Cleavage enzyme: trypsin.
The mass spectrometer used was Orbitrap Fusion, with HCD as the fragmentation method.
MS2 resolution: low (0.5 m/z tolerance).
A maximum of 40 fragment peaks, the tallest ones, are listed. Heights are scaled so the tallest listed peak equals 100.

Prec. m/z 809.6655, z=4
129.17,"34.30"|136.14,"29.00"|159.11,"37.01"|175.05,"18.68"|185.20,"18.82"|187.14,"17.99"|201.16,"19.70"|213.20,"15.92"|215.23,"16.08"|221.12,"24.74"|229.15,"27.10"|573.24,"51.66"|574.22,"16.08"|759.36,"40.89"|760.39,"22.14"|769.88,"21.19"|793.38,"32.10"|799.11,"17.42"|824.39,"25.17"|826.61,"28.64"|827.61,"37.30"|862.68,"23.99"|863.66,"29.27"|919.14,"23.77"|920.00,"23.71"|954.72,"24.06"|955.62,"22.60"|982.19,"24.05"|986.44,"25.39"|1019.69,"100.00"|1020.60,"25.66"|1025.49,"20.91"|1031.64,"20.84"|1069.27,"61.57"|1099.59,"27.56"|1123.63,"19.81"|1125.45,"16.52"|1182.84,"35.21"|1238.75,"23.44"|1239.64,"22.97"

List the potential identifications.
{"LENLRDRLIDQGDDAIAEVLNLWPDADR": 0.99}

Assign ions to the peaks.
y1 +R 175.05; y5 573.24; y6 +W 759.36; y8 +NL 986.44; y9 +L 1099.59; b9 1123.63; b10 +D 1238.75; b13²⁺ +QGD 769.88; b14²⁺ +D 827.61; b18²⁺ 1019.69; b19²⁺ +V 1069.27; b20²⁺ +L 1125.45; b21²⁺ +N 1182.84; a2 215.23; b22³⁺ or y22-H2O³⁺ 826.61; imm(W) 159.11; y5+i 574.22; y6+i 760.39; b10+i 1239.64